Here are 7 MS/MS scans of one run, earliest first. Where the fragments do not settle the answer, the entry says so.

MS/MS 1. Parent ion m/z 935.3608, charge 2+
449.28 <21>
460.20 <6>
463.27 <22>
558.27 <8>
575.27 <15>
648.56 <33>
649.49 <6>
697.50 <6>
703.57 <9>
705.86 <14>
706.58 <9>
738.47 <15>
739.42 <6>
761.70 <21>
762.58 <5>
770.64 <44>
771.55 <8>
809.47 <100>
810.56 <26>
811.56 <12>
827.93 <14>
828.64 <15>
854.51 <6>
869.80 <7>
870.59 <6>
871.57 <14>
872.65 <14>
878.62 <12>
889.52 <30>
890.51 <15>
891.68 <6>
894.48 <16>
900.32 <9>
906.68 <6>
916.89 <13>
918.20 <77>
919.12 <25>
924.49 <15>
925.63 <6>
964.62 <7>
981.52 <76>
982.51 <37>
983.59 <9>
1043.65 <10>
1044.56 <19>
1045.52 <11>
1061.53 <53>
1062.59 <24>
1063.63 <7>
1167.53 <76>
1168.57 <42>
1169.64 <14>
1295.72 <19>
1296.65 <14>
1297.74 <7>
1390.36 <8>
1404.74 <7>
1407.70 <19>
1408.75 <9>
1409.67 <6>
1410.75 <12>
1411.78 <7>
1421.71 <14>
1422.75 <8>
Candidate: NTDEDKWGDAC(cam)DNC(pam)R [moderate]
Fragment assignments:
m/z 463.27: y3
m/z 738.47: y5
m/z 809.47: y6
m/z 924.49: y7
m/z 981.52: y8
m/z 1167.53: y9
m/z 1295.72: y10
m/z 648.56: y10^2+
m/z 1410.75: y11
m/z 705.86: y11^2+
m/z 770.64: y12^2+
m/z 827.93: y13^2+
m/z 878.62: y14^2+
m/z 460.20: b4
m/z 575.27: b5
m/z 703.57: b6
m/z 889.52: b7
m/z 1061.53: b9
m/z 1407.70: b12
m/z 964.62: y8-NH3
m/z 558.27: b5-NH3
m/z 871.57: b7-H2O
m/z 1043.65: b9-H2O
m/z 1044.56: b9-NH3
m/z 739.42: y5 M+1
m/z 810.56: y6 M+1
m/z 890.51: b7 M+1
m/z 925.63: y7 M+1
m/z 982.51: y8 M+1
m/z 1045.52: b9-NH3 M+1
m/z 1062.59: b9 M+1
m/z 1168.57: y9 M+1
m/z 1296.65: y10 M+1
m/z 1408.75: b12 M+1
m/z 1411.78: y11 M+1

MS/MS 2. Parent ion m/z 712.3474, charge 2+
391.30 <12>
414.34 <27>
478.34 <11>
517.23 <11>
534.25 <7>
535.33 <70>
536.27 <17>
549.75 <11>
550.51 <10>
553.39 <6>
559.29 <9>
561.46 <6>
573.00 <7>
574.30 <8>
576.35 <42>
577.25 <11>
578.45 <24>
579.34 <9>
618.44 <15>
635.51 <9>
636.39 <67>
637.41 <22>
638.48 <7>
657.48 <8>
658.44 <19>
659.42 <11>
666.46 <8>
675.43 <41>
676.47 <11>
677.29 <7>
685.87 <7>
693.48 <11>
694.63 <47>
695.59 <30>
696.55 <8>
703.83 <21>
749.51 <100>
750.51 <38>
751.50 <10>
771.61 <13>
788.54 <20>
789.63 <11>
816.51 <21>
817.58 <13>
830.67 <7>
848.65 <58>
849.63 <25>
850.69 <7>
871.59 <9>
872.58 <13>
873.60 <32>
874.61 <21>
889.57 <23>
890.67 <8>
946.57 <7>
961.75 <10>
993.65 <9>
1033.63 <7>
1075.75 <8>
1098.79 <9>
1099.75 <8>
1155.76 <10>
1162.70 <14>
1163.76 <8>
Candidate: C(pam)SSNLVLTGSSER [moderate]
Fragment assignments:
m/z 391.30: y3
m/z 478.34: y4
m/z 535.33: y5
m/z 636.39: y6
m/z 749.51: y7
m/z 848.65: y8
m/z 961.75: y9
m/z 1075.75: y10
m/z 1162.70: y11
m/z 576.35: b5
m/z 675.43: b6
m/z 788.54: b7
m/z 889.57: b8
m/z 946.57: b9
m/z 1033.63: b10
m/z 830.67: y8-H2O
m/z 573.00: y11-H2O^2+
m/z 559.29: b5-NH3
m/z 657.48: b6-H2O
m/z 658.44: b6-NH3
m/z 871.59: b8-H2O
m/z 872.58: b8-NH3
m/z 536.27: y5 M+1
m/z 577.25: b5 M+1
m/z 637.41: y6 M+1
m/z 676.47: b6 M+1
m/z 750.51: y7 M+1
m/z 789.63: b7 M+1
m/z 849.63: y8 M+1
m/z 890.67: b8 M+1
m/z 1163.76: y11 M+1

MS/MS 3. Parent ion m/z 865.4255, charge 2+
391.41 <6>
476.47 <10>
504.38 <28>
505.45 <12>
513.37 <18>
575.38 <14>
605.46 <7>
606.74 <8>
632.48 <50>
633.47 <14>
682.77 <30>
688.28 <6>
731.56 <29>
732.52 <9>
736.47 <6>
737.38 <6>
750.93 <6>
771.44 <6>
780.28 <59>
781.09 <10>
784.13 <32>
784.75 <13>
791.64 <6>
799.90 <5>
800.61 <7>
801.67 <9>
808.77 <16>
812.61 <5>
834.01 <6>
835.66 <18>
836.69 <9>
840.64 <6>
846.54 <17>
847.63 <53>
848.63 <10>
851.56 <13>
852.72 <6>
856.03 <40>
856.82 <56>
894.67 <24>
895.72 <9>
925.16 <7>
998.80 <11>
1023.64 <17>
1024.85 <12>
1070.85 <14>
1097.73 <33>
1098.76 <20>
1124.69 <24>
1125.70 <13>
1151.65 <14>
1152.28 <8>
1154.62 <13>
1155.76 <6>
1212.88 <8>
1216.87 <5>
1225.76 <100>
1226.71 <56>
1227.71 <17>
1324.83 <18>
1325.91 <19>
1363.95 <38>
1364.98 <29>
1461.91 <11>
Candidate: LGPHVTTEYVGPSSER selected as M+1 [moderate]
Fragment assignments:
m/z 391.41: y3
m/z 575.38: y5
m/z 632.48: y6
m/z 731.56: y7
m/z 894.67: y8
m/z 1023.64: y9
m/z 1124.69: y10
m/z 1225.76: y11
m/z 1324.83: y12
m/z 1461.91: y13
m/z 780.28: y14^2+
m/z 808.77: y15^2+
m/z 504.38: b5
m/z 605.46: b6
m/z 835.66: b8
m/z 998.80: b9
m/z 1097.73: b10
m/z 1154.62: b11
m/z 476.47: a5
m/z 856.03: precursor-H2O^2+
m/z 505.45: b5 M+1
m/z 633.47: y6 M+1
m/z 732.52: y7 M+1
m/z 836.69: b8 M+1
m/z 895.72: y8 M+1
m/z 1098.76: b10 M+1
m/z 1125.70: y10 M+1
m/z 1155.76: b11 M+1
m/z 1226.71: y11 M+1
m/z 1325.91: y12 M+1

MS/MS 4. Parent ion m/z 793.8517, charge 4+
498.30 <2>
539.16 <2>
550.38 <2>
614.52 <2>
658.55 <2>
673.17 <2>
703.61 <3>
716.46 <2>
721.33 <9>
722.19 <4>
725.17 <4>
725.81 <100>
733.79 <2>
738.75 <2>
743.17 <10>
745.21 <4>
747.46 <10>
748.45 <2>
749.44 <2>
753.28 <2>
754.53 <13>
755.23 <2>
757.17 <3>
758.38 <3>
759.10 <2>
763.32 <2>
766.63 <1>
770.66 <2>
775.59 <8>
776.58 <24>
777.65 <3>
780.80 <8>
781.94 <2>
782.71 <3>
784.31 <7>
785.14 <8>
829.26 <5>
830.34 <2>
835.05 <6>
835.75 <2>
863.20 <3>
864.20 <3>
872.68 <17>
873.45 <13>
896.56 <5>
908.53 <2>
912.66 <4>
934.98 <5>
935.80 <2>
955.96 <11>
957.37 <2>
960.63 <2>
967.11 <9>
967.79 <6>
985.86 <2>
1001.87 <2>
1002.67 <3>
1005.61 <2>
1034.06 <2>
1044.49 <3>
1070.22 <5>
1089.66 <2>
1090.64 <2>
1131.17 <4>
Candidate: EGSPDALQNPC(cam)YIGTHGC(cam)DTN(deam)AAC(cam)RPGPR [very weak]; else EGSPDALQNPC(cam)YIGTHGC(cam)DTNAAC(cam)RPGPR selected as M+1 [very weak]; else EGSPDALQN(deam)PC(cam)YIGTHGC(cam)DTNAAC(cam)RPGPR [very weak]; else EGSPDALQNPC(cam)YIGTHGC(cam)DTNAAC(cam)R(cit)PGPR [very weak]
Fragment assignments, assuming the first:
m/z 1002.67: y18^2+
m/z 1131.17: y20^2+
m/z 754.53: y20^3+
m/z 872.68: y23^3+
m/z 967.11: y26^3+
m/z 776.58: y14-H2O^2+

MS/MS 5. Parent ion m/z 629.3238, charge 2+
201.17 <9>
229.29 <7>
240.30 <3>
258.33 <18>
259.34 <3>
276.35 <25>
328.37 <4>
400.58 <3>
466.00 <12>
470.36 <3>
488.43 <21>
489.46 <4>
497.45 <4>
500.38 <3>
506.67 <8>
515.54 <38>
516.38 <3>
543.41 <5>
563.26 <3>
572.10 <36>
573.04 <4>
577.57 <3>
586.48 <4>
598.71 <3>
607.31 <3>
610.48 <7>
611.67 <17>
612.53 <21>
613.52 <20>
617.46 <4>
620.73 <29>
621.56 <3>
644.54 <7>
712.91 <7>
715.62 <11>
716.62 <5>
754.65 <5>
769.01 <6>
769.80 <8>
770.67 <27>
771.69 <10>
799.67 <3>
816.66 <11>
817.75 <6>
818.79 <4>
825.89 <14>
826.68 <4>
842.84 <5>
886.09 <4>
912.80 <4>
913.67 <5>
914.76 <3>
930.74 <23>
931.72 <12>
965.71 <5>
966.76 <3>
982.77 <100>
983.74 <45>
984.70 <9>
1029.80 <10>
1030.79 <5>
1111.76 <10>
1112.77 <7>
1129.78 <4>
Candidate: DIVNTARPDEK [very strong]
Fragment assignments:
m/z 276.35: y2
m/z 488.43: y4
m/z 644.54: y5
m/z 715.62: y6
m/z 816.66: y7
m/z 930.74: y8
m/z 466.00: y8^2+
m/z 1029.80: y9
m/z 515.54: y9^2+
m/z 572.10: y10^2+
m/z 229.29: b2
m/z 328.37: b3
m/z 543.41: b5
m/z 770.67: b7
m/z 982.77: b9
m/z 1111.76: b10
m/z 258.33: y2-H2O
m/z 470.36: y4-H2O
m/z 799.67: y7-NH3
m/z 913.67: y8-NH3
m/z 965.71: b9-NH3
m/z 620.73: precursor-H2O^2+
m/z 489.46: y4 M+1
m/z 716.62: y6 M+1
m/z 771.69: b7 M+1
m/z 817.75: y7 M+1
m/z 914.76: y8-NH3 M+1
m/z 931.72: y8 M+1
m/z 966.76: b9-NH3 M+1
m/z 983.74: b9 M+1
m/z 1030.79: y9 M+1
m/z 1112.77: b10 M+1

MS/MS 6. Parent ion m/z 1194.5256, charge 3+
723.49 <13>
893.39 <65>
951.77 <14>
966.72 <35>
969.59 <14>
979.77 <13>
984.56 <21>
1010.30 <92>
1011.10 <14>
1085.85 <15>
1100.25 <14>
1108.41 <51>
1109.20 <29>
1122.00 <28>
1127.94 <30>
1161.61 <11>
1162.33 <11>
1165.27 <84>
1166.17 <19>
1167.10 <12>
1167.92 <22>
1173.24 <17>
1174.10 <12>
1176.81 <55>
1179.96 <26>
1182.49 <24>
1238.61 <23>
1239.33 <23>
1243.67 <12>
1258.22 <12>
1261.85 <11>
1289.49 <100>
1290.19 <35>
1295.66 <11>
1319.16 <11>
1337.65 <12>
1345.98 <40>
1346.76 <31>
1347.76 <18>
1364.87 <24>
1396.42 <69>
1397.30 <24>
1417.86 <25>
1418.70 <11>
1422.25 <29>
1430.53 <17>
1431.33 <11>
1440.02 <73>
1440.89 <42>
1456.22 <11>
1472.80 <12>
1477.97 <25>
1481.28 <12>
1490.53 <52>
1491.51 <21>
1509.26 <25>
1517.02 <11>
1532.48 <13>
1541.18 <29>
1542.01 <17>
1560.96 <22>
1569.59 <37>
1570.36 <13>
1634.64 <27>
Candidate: VTNEGTTSTLTM(ox)NPVSFGN(deam)EHSYLC(cam)TATC(cam)ESR [strong]
Fragment assignments:
m/z 723.49: y6
m/z 984.56: y8
m/z 893.39: y15^2+
m/z 966.72: y16^2+
m/z 1010.30: y17^2+
m/z 1108.41: y19^2+
m/z 1165.27: y20^2+
m/z 1239.33: y21^2+
m/z 1289.49: y22^2+
m/z 1345.98: y23^2+
m/z 1396.42: y24^2+
m/z 1440.02: y25^2+
m/z 1490.53: y26^2+
m/z 1541.18: y27^2+
m/z 1569.59: y28^2+
m/z 1634.64: y29^2+
m/z 1127.94: y30^3+
m/z 1161.61: b22^2+ or y31^3+

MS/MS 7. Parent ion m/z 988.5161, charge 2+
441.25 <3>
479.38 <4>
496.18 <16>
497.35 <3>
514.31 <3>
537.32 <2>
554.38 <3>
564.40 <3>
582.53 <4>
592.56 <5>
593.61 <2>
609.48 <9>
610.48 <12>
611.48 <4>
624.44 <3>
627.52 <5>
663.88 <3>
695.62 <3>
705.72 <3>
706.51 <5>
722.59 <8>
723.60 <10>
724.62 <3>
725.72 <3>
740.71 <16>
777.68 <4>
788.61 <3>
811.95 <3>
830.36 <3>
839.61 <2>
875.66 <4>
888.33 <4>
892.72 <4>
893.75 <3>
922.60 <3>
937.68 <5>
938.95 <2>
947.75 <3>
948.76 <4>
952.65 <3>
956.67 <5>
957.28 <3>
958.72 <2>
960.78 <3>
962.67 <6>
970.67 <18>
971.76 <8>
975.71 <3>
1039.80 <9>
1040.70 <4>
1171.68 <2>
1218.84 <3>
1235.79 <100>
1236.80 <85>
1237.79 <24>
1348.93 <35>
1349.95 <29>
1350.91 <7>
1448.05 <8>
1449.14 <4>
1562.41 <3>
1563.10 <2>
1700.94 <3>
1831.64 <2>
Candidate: ISVNNVLPVFDNLM(ox)QQK selected as M+1 [weak]; else ISVNNVLPVFDNLM(ox)QQ(deam)K [very weak]; else ISVNNVLPVFDN(deam)LM(ox)QQK [very weak]; else ISVNNVLPVFDNLM(ox)Q(deam)QK [very weak]
Fragment assignments, assuming the first:
m/z 777.68: y6
m/z 892.72: y7
m/z 1039.80: y8
m/z 1235.79: y10
m/z 1348.93: y11
m/z 1448.05: y12
m/z 888.33: y15^2+
m/z 627.52: b6
m/z 740.71: b7
m/z 875.66: y7-NH3
m/z 1218.84: y10-NH3
m/z 610.48: b6-NH3
m/z 722.59: b7-H2O
m/z 723.60: b7-NH3
m/z 609.48: b6-H2O or y10-H2O^2+
m/z 611.48: b6-NH3 M+1
m/z 1040.70: y8 M+1
m/z 1236.80: y10 M+1
m/z 1349.95: y11 M+1
m/z 1449.14: y12 M+1

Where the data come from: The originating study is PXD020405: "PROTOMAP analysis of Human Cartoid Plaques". Sample species: Homo sapiens. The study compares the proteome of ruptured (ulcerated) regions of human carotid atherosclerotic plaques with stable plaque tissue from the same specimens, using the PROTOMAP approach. Recorded for this sample: material: carotid atherosclerotic plaque tissue; clinical group: carotid atherosclerosis; method: SDS-PAGE in-gel tryptic digest, label-free LC-MS/MS; fraction: gel band 5. The proteins had been digested by trypsin. Fragmentation used: CID. MS2 resolution: low (0.5 m/z tolerance).